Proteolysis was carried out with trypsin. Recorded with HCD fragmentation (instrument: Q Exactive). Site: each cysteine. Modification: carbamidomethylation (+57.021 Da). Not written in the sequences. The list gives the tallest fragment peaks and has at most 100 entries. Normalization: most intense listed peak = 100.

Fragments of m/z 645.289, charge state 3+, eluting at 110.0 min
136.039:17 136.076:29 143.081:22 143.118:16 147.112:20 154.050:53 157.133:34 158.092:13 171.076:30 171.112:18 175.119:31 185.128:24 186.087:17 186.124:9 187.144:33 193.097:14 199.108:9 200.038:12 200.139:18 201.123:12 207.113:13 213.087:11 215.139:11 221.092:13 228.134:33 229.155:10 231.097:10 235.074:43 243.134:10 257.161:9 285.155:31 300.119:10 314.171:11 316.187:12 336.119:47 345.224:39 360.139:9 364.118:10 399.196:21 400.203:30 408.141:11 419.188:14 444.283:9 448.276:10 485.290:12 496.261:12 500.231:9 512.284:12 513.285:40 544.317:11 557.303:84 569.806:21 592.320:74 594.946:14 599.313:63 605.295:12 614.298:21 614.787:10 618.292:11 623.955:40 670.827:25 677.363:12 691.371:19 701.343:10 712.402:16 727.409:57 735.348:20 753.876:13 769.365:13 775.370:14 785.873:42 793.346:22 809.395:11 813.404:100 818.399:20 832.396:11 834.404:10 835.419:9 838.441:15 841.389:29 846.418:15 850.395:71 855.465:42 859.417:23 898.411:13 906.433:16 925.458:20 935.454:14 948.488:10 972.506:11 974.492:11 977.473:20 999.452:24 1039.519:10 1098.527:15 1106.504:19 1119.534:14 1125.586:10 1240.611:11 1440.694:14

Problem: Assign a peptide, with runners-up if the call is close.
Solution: SM(+15.99)ETELEVTEGM(+15.99)RFDK (prob. 0.99)

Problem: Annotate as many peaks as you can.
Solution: y1 147.112, y6 769.365, y7 898.411, y8 999.452, y8^2+ 500.231, y9 1098.527, y11^2+ 670.827, y12^2+ 735.348, y13^2+ 785.873, y14^2+ 850.395, b2 235.074, b3 364.118, y7-64 834.404, y8-64 935.454, y13-64^2+ 753.876, y14-64^2+ 818.399, y14-18^2+ 841.389, b2-64 171.076, b3-64 300.119, a3 336.119, p-64^3+ 623.955

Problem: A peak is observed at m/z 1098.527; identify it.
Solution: m/z 1098.527 = y9; the last 9 residues (VTEGMRFDK), charge 1+.

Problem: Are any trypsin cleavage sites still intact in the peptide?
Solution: Yes, 1; the enzyme did not cut after R13.